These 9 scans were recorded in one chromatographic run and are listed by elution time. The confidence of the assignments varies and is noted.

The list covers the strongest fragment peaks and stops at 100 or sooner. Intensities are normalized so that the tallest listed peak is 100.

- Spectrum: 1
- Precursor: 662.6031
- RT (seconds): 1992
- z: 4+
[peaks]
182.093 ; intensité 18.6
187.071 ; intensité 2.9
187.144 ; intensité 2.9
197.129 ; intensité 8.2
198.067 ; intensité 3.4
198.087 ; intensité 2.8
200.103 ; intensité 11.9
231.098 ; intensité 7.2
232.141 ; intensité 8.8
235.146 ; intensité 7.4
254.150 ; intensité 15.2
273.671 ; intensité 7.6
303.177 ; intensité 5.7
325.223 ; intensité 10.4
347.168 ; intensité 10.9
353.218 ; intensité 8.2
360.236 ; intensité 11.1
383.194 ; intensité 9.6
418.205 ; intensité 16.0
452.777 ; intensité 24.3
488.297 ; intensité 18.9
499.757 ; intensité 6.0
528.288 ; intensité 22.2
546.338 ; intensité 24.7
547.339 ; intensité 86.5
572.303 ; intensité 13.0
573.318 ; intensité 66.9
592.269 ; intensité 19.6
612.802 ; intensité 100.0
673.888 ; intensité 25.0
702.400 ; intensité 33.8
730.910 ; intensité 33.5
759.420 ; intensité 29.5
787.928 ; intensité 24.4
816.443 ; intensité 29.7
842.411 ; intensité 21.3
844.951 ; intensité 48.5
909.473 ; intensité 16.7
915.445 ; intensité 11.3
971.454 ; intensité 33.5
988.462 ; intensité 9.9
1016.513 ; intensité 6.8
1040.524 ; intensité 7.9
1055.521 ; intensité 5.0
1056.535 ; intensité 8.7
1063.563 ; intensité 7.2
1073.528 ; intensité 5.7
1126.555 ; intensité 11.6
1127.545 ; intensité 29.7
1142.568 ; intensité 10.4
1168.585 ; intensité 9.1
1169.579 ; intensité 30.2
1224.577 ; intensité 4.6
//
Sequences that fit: {"KVASTLTEEGGGGGGGGGTVAPPKPPRGR": "strong, 90%"}
Elemental formula: C111H187N37O38
Intensity explained: 33%
Precursor neutral mass: 2646.383 Da
Residues whose order the peaks leave open: K1-E8, G16-V20, P22-R27, G28-R29
Interpreted peaks:
844.951  y20^2
702.400  y15^2
730.910  y16^2
1169.579  b13-H2O
816.443  y19^2
759.420  y17^2
673.888  y14^2
787.928  y18^2
452.777  y8^2
488.297  y9^2
909.473  y21^2
232.141  y2
235.146  b5-H2O^2
499.757  b10-H2O^2

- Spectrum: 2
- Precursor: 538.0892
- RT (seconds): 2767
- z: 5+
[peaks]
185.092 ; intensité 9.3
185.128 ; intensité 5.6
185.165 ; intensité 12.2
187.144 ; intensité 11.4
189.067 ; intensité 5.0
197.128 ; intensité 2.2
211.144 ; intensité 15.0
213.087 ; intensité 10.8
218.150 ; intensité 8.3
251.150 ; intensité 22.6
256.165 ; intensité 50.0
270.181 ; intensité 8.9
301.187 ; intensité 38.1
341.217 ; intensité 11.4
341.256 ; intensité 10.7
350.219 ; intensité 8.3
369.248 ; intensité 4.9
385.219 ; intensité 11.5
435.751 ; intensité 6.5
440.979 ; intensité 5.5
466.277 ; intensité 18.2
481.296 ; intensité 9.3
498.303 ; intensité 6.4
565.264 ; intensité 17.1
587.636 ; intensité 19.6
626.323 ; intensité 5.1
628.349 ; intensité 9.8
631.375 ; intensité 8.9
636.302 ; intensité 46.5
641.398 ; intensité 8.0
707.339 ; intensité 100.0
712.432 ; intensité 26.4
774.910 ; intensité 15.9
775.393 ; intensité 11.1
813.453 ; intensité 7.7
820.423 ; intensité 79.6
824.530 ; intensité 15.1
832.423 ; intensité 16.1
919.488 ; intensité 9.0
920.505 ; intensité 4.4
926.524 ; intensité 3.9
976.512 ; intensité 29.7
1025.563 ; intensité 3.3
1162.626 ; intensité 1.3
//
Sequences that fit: {"LTLKGGAAVDPDSGLEHSAHVLEKGGK": "strong, 90%"}
Elemental formula: C116H192N34O39
Intensity explained: 16%
Precursor neutral mass: 2685.410 Da
Residues whose order the peaks leave open: L1-A7, V9-D10, S13-E16, S18-V21, L22-K27
Interpreted peaks:
712.432  b8
587.636  y17^3
832.423  y16^2
774.910  y15^2
187.144  a2
631.375  y6
641.398  b7
926.524  b10
1025.563  y10
197.128  b2-H2O
1162.626  y11
Probably co-isolated: VGVLAASMEAK (2+, m/z 538.29): y2 218.150, b3 256.165, b4 369.248, y5 565.264, y6 636.302, y7 707.339, y8 820.423, y9 919.488, y10 976.512

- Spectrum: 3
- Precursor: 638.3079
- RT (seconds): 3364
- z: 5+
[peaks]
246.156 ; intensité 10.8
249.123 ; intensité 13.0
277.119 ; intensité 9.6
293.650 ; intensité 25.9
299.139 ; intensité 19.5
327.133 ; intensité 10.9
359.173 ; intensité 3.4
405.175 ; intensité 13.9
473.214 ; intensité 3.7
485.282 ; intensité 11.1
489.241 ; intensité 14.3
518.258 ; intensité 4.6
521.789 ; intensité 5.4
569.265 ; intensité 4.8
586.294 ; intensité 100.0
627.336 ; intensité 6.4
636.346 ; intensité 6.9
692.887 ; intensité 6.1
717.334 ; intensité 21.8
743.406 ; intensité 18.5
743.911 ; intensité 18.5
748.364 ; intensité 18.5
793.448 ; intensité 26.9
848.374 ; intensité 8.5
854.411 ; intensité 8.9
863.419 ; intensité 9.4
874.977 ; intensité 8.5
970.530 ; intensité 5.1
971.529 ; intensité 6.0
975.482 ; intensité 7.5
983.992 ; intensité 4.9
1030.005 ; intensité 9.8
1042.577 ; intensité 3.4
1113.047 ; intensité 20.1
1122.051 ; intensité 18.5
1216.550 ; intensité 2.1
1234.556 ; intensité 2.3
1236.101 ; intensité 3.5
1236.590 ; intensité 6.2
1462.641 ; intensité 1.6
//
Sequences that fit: {"FEQIYLSKPTHWERDGAPSPMMPNEAR": "strong, 90%"}
Elemental formula: C141H211N39O42S2
Intensity explained: 63%
Precursor neutral mass: 3186.503 Da
Residues whose order the peaks leave open: F1-E2, Y5-A17, P18-S19, N24-E25, A26-R27
Interpreted peaks:
586.294  y5
293.650  y5^2
717.334  y6
1113.047  b19-H2O^2
748.364  b19^3
1122.051  b19^2
489.241  y4
405.175  b3
249.123  a2
246.156  y2
1030.005  b17^2
277.119  b2
863.419  b7-H2O
848.374  y7
569.265  y5-NH3
518.258  b4
473.214  y8^2
1236.101  b21^2
359.173  y6^2

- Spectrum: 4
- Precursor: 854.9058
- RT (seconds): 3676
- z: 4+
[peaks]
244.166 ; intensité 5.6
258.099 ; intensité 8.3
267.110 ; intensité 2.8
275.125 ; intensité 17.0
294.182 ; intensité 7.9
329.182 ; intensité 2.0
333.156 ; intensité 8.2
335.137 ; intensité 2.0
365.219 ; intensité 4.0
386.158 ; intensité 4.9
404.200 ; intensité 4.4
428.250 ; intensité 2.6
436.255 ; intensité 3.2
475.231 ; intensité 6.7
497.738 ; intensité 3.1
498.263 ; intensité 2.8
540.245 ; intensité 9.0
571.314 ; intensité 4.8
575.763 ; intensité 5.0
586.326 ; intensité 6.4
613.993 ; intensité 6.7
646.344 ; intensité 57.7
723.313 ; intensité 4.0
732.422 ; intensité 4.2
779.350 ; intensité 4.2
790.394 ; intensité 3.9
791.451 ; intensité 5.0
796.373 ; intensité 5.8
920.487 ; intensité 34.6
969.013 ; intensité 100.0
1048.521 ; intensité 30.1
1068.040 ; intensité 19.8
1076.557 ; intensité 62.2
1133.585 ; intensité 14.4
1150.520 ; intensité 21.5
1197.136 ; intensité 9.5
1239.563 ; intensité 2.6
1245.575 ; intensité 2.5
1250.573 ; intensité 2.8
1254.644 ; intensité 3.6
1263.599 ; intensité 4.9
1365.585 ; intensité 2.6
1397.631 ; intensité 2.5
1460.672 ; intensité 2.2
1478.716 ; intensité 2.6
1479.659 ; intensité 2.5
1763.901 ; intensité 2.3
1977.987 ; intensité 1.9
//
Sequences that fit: {"HHEMPNREPAGMGLNPFGDSTHAAAAAAAAAAFK": "weak, 60%"}
Precursor neutral mass: 3415.594 Da
Interpreted peaks:
275.125  b2
294.182  y2
791.451  y9
386.158  b3-H2O
571.314  y13^2
779.350  b14^2
365.219  y3
436.255  y4
Probably co-isolated: FGQAATM(ox)EGIGAIGGTPPAFNRPAPGAEFAPNKR (4+, m/z 854.43): b3 333.156, b5 475.231, b7 723.313, b12 1150.520, b13 1263.599

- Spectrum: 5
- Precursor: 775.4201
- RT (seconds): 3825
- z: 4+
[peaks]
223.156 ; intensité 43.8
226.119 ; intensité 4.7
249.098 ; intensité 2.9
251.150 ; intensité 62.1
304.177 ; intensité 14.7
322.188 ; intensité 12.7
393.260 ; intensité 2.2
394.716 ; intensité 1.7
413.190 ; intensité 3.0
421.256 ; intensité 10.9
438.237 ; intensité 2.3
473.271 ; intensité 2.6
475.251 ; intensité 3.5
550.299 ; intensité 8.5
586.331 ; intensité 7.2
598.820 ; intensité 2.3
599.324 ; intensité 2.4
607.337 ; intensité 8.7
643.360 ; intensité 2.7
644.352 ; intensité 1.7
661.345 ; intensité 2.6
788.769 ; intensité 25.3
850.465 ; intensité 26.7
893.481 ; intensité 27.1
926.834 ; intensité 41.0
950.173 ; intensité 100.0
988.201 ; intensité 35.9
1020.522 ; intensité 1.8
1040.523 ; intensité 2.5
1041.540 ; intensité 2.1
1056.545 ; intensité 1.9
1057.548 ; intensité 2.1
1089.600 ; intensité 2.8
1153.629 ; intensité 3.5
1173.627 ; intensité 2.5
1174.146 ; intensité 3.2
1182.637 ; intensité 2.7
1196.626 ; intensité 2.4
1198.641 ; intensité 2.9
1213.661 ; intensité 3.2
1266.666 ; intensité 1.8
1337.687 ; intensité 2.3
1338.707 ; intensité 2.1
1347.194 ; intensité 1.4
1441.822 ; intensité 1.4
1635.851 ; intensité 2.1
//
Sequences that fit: {"HLAVEWGPQNIRVNSLAPGAISGTEGLRR": "strong, 90%"}
Elemental formula: C135H220N44O40
Intensity explained: 68%
Precursor neutral mass: 3097.651 Da
Residues whose order the peaks leave open: H1-L2, W6-G7, P8-A17, P18-I21, S22-R29
Interpreted peaks:
950.173  y27^3
251.150  b2
223.156  a2
893.481  y25^3
850.465  y24^3
304.177  b3-H2O
322.188  b3
421.256  b4
607.337  y12^2
550.299  b5
226.119  internal PQ
1153.629  y22^2
1213.661  y12
1173.627  y23-NH3^2
599.324  y12-NH3^2 13C
1196.626  y12-NH3
438.237  y8^2
598.820  y12-NH3^2
393.260  a4

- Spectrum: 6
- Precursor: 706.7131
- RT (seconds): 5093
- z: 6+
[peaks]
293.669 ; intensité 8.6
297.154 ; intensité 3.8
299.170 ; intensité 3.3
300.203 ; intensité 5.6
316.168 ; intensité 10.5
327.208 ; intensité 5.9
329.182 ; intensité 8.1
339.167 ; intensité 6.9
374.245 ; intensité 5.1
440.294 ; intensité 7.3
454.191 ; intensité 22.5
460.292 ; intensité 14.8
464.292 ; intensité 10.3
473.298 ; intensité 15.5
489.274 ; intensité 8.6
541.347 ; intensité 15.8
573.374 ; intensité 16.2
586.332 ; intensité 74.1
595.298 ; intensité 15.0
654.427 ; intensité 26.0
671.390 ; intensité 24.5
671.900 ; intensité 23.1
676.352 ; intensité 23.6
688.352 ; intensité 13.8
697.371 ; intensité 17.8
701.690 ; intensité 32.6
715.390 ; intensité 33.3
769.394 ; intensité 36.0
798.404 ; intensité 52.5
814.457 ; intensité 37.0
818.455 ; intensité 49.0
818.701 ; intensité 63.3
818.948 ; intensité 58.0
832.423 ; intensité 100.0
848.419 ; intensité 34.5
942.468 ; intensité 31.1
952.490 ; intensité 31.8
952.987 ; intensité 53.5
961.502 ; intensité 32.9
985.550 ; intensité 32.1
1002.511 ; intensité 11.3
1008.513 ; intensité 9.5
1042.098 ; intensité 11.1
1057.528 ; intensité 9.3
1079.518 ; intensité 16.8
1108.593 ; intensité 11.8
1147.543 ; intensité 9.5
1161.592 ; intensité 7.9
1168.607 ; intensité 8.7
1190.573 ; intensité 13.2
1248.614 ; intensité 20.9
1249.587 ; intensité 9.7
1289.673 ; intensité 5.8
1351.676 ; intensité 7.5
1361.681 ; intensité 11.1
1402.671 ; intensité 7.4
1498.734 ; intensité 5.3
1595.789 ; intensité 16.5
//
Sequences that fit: {"RGILTLKYPIEHGIITNWDDIEK(me)IWHHTFYNELR": "moderate, 80%"}
Precursor neutral mass: 4234.235 Da
Interpreted peaks:
942.468  y7
654.427  b6
676.352  y5-H2O
1079.518  y8
541.347  b5
473.298  b8^2
464.292  b8-H2O^2
1168.607  b20^2
1402.671  y10
440.294  b4
339.167  y5-NH3^2
327.208  b3
1289.673  b22^2
1498.734  y11-NH3

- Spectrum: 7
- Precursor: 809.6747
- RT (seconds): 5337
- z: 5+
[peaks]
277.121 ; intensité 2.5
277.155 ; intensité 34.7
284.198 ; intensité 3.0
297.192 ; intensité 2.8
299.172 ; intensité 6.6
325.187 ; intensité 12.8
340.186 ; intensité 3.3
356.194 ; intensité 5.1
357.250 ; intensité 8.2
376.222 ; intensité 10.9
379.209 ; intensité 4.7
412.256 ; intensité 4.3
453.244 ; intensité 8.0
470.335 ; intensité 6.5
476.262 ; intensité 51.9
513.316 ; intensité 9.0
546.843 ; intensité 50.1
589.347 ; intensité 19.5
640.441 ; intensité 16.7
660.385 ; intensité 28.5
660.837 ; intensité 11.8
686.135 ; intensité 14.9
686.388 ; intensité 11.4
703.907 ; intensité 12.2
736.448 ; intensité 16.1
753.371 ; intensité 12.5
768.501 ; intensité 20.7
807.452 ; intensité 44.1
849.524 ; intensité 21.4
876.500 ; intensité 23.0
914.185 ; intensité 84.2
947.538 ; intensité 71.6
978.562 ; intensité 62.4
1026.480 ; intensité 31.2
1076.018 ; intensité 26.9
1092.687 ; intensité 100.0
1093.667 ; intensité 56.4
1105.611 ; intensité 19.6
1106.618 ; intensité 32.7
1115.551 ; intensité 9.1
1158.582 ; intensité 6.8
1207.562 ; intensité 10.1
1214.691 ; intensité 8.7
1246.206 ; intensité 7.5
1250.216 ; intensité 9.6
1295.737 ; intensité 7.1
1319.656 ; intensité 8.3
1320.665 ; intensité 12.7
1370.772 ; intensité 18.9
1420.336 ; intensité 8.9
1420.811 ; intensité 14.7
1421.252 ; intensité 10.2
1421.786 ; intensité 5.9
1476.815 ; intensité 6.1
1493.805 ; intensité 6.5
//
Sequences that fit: {"HLQLAIRNDEELNKLLGRVTIAQGGVLPNIQAVLLPK": "weak, 60%"}
Precursor neutral mass: 4043.337 Da
Interpreted peaks:
1092.687  y10
914.185  b25^3
546.843  y10^2
768.501  y7
1370.772  b25^2
640.441  y6
325.187  internal LPN
1320.665  b11 13C
1319.656  b11
357.250  y3
453.244  internal PNIQ
299.172  internal QAV
470.335  y4
356.194  internal NIQ
379.209  b3
412.256  internal IQAV
284.198  internal LLG
Probably co-isolated: GSQEGTKYIQNLQGLFALPFGR (3+, m/z 808.76): y4 476.262, y5 589.347, y6 660.385, y7 807.452, y10 1105.611

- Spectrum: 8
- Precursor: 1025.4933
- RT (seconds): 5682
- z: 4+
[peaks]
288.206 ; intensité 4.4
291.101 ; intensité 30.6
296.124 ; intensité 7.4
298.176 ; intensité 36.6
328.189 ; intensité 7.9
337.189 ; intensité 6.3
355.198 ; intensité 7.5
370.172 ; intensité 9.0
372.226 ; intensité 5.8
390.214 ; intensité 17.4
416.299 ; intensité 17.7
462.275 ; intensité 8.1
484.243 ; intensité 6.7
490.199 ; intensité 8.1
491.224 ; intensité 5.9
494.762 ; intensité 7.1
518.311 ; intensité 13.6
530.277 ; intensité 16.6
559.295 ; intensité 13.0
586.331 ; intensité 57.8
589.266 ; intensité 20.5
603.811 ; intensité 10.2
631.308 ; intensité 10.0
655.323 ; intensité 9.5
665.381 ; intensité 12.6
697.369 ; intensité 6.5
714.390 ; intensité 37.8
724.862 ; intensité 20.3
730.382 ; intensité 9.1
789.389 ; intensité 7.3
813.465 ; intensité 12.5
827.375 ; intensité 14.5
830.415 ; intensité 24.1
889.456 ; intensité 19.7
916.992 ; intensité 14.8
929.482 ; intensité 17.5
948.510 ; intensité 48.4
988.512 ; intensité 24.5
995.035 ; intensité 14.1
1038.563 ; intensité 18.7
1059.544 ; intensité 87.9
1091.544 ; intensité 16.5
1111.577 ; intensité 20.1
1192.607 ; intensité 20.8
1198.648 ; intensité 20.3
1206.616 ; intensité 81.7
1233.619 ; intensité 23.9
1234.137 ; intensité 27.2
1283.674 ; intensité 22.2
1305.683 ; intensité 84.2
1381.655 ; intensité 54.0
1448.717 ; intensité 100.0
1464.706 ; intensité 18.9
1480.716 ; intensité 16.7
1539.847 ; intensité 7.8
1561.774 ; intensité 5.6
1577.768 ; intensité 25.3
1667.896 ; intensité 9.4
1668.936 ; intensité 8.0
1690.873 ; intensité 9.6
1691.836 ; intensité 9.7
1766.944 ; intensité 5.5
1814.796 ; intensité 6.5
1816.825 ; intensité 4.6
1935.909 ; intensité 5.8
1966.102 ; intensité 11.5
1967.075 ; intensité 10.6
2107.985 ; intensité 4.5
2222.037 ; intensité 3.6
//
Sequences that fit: {"KIGYNPDTVAFVPISGW(ox)NGDNM(ox)LEPSANMPWFKGWK": "moderate, 75%", "KIGYNPDTVAFVP(ox)ISGWNGDNM(ox)LEPSANMPWFKGWK": "very weak, 10%"}
Precursor neutral mass: 4097.944 Da
Interpreted peaks for the leading candidate:
1448.717  y12
1059.544  b10
1305.683  b12
1206.616  b11
948.510  y7
298.176  internal PIS
1577.768  y13
988.512  b9
724.862  y12^2
889.456  b8
390.214  y3
530.277  b10^2
518.311  y4
559.295  b5-NH3
665.381  y5
603.811  b11^2
631.308  internal PDTVAF
1690.873  y14
370.172  internal PSAN
462.275  b4
490.199  internal DNM(ox)L
355.198  internal PISG
789.389  y13^2
494.762  b9^2
484.243  internal PDTVA
337.189  b6^2

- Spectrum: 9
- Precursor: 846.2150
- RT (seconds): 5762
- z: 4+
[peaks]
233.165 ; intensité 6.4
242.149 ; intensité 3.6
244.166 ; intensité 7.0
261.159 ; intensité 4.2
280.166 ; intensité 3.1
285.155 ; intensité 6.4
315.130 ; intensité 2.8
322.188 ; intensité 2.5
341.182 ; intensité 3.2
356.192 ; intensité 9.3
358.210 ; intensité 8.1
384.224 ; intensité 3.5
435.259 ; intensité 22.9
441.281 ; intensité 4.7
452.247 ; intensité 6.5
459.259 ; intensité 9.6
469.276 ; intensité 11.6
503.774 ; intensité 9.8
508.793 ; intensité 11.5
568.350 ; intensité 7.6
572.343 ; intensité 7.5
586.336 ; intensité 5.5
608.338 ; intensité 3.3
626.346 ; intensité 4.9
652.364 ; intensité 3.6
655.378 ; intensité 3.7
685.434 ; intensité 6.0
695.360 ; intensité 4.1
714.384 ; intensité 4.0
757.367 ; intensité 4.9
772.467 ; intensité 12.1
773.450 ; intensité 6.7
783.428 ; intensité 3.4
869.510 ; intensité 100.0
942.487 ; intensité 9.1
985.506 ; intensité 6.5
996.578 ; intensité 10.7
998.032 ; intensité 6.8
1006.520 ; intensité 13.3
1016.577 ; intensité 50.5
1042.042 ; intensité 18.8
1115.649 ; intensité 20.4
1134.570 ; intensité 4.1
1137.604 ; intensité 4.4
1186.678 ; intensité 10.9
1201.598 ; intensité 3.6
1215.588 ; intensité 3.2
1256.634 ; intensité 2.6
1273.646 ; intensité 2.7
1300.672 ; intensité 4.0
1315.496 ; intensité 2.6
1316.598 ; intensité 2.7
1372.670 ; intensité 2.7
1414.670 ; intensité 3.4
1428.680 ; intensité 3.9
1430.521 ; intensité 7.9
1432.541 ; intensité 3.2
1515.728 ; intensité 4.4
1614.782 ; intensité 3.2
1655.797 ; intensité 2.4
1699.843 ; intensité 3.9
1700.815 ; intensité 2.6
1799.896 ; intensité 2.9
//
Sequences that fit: {"AIGNIVTGTDEQTQKVIDAGALAVFPSLLTNPK": "very strong, 99%"}
Elemental formula: C150H249N39O49
Intensity explained: 70%
Precursor neutral mass: 3380.831 Da
Residues whose order the peaks leave open: A1-G3, T7-D10, E11-Q14, K15-G20, P32-K33
Interpreted peaks:
869.510  y8
1016.577  y9
435.259  y8^2
1115.649  y10
1042.042  b21^2
1006.520  b20^2
772.467  y7
469.276  b5
508.793  y9^2
1186.678  y11
459.259  y4
356.192  b4
942.487  b10
358.210  y3
568.350  b6
572.343  y5
244.166  y2
452.247  b5-NH3
285.155  internal IGN
685.434  y6
441.281  a5
1428.680  b14
242.149  b3
652.364  b7-NH3
384.224  internal GNIV
341.182  y3-NH3
315.130  internal DAGA

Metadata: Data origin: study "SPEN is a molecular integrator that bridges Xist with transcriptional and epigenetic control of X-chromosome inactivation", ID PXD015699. Sample organism: Mus musculus. The study asks how the Xist-binding protein SPEN mediates gene silencing during X-chromosome loss of activity in mouse embryos and embryonic stem cells. Proteomics after GFP-trap pull-down from nuclear extracts was used to identify protein partners of SPEN's SPOC domain. Nuclear extracts from 50 million cells, sonication and Benzonase digestion, overnight GFP-trap magnetic agarose immunoprecipitation, five washes. Conditions of this sample: material: nuclear extract; extract: GFP-trap immunoprecipitate. The protease used was trypsin. The mass spectrometer used was Q Exactive HF-X, with HCD as the fragmentation method.